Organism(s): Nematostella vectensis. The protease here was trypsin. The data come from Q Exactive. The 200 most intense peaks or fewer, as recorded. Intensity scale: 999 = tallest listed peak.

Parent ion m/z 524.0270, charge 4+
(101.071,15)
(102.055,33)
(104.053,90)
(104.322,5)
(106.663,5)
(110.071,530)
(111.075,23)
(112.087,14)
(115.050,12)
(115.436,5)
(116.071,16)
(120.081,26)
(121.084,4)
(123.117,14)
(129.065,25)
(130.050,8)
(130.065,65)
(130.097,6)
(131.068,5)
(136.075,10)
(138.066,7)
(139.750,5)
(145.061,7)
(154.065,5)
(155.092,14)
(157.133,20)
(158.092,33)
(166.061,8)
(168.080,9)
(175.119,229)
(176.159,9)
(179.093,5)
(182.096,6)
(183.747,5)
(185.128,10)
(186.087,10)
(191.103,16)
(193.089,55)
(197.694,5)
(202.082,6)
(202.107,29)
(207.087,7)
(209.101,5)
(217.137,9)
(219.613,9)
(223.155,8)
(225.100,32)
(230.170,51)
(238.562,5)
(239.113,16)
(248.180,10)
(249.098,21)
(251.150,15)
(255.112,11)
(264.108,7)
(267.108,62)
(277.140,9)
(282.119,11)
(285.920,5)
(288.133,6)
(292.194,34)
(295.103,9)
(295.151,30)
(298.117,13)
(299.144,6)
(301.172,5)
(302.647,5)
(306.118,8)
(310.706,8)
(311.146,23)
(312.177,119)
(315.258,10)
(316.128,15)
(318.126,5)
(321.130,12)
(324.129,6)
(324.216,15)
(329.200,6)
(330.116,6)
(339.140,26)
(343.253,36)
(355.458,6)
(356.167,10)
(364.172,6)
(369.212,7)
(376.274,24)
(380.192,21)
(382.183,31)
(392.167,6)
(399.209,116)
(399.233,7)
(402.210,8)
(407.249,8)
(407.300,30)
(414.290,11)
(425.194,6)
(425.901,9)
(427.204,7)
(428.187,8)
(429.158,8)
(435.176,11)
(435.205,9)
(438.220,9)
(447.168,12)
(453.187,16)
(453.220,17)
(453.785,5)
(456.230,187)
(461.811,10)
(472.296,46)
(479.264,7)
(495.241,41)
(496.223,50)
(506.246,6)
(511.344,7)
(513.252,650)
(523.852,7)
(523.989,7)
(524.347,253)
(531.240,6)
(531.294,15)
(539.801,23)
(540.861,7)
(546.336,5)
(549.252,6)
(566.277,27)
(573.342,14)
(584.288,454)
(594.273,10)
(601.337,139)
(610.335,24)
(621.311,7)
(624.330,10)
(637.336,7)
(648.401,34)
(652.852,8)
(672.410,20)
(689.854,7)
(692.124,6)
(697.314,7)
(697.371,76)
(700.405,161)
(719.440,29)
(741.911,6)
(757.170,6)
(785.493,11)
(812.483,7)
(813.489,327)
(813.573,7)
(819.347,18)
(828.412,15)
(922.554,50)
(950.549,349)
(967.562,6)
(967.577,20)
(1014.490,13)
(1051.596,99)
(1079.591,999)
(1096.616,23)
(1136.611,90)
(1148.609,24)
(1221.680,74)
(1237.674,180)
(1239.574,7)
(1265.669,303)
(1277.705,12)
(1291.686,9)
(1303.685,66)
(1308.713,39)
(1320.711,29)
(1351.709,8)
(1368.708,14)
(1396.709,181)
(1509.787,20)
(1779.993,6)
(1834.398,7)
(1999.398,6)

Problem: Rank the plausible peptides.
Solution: [+229.1629]-LEEVLHEWMLAGGSHR
P(correct): 99%
Close rivals: none found

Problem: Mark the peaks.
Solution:
175.119 → y_1
312.177 → y_2
399.209 → y_3
456.230 → y_4
513.252 → y_5
584.288 → y_6
697.371 → y_7
828.412 → y_8
1014.490 → y_9
343.253 → b_1
472.296 → b_2
601.337 → b_3
700.405 → b_4
813.489 → b_5
950.549 → b_6
1079.591 → b_7
1265.669 → b_8
1396.709 → b_9
1509.787 → b_10
158.092 → y_1-NH3
295.151 → y_2-NH3
382.183 → y_3-NH3
191.103 → y_3-H2O++
438.220 → y_4-H2O
219.613 → y_4-H2O++
495.241 → y_5-H2O
496.223 → y_5-NH3
566.277 → y_6-H2O
531.294 → b_7-H2O++
624.330 → b_8-H2O++
689.854 → b_9-H2O++
315.258 → a_1
573.342 → a_3
672.410 → a_4
785.493 → a_5
922.554 → a_6
1051.596 → a_7
1237.674 → a_8
1368.708 → a_9
101.071 → AG-CO internal
115.050 → GG internal
129.065 → AG internal
145.061 → GS internal
157.133 → LA-CO internal
185.128 → LA internal
186.087 → AGG internal
202.082 → GGS internal
223.155 → LH-CO internal
239.113 → HE-CO internal
249.098 → HE-H2O internal
251.150 → LH internal
264.108 → GSH-H2O internal
267.108 → HE internal
282.119 → GSH internal
288.133 → EW-CO internal
298.117 → EW-H2O internal
316.128 → EW internal
318.126 → WM internal
339.140 → GGSH internal
380.192 → LHE internal
429.158 → EWM-H2O internal
435.176 → HEW-H2O internal
447.168 → EWM internal
453.187 → HEW internal
102.055 → immonium E
104.053 → immonium M
110.071 → immonium H
112.087 → immonium R-NH3
230.170 → cleaved tag
111.075 → immonium H isotope

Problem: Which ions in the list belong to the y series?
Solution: y1, y2, y3, y4, y5, y6, y7, y8 and y9.

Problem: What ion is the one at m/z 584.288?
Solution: The peak at m/z 584.288 comes from y_6, that is, the last 6 residues (AGGSHR), charge 1+.

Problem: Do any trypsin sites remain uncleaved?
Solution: Missed cleavages: none.